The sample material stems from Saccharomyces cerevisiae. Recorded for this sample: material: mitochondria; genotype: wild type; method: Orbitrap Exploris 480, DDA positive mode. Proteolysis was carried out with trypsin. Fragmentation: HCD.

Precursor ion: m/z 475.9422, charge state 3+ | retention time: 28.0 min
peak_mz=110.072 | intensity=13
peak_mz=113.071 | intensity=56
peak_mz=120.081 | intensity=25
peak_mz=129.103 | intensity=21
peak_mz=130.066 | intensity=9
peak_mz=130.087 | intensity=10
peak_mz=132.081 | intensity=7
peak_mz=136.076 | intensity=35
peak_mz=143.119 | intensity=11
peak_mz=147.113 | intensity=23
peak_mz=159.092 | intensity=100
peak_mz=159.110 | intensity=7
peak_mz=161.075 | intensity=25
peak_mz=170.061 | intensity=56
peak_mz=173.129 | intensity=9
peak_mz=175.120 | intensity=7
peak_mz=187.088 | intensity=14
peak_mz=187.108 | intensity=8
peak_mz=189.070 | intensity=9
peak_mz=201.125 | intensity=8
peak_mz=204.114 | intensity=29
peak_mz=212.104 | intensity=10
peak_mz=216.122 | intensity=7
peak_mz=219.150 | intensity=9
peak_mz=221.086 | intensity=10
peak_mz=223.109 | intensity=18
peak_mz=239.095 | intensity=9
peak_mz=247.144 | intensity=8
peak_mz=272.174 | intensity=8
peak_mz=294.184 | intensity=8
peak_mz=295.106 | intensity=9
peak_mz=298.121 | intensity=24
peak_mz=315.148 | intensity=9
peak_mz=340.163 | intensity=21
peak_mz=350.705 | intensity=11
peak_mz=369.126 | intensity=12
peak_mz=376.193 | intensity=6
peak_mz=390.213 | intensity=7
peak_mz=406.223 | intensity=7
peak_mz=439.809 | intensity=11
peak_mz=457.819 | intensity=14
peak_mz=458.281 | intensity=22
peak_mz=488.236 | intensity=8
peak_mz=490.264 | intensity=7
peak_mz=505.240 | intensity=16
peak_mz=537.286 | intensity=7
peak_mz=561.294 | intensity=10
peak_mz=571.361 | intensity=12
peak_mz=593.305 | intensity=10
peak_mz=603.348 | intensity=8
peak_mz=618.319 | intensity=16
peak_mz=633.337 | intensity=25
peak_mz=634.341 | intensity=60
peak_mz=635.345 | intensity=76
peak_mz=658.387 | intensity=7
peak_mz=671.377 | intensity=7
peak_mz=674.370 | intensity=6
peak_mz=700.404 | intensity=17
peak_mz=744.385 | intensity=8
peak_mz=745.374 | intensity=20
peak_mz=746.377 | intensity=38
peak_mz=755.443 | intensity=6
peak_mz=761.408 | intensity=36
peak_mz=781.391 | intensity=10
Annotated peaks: 175.120 [y1]; 272.174 [y2]; 458.281 [y4]; 571.361 [y5]; 658.387 [y6]; 755.443 [y7]; 187.108 [b2]; 671.377 [b6]
Top hit: VSLKENPSISVPR
Certainty: good
Modified residues: none
Error: +4.2 ppm
Cleavages seen: 7 of 12
From protein: Mitochondrial RNA-splicing protein MRS1 (MRS1, P07266)
Measured neutral mass: 1424.805 Da